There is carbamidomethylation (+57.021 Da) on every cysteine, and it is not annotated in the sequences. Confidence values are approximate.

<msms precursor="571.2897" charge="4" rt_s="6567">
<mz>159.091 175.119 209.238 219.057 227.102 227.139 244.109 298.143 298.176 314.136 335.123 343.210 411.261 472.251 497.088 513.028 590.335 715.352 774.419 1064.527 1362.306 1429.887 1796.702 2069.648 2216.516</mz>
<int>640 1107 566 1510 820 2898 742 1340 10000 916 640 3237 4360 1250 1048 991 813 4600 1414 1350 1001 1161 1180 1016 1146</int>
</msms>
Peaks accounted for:
159.091: Imm-W
175.119: y1
298.176: internal-SPL
314.136: internal-PES
343.210: y3
472.251: y4
715.352: y6
774.419: b7
1064.527: y9
Shortlist:
1) LHPESPLPEAFSYVGWEPAR: highly likely, 90%
Explained intensity: 54%
Cleavages seen: 6 of 19
Protein's organism: Mus musculus
Precursor neutral mass: 2281.130 Da
Stretches of unproven order: L1-L7, P8-F11, S12-V14, G15-W16, P18-A19

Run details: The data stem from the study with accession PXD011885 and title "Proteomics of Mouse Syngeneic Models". The sample was prepared from Mus musculus. Experimental condition: strain: F9; tumor type: teratocarcinoma; extract: membrane-enriched fraction. Cleavage enzyme: trypsin. Fragmentation by HCD; spectra measured on Q Exactive.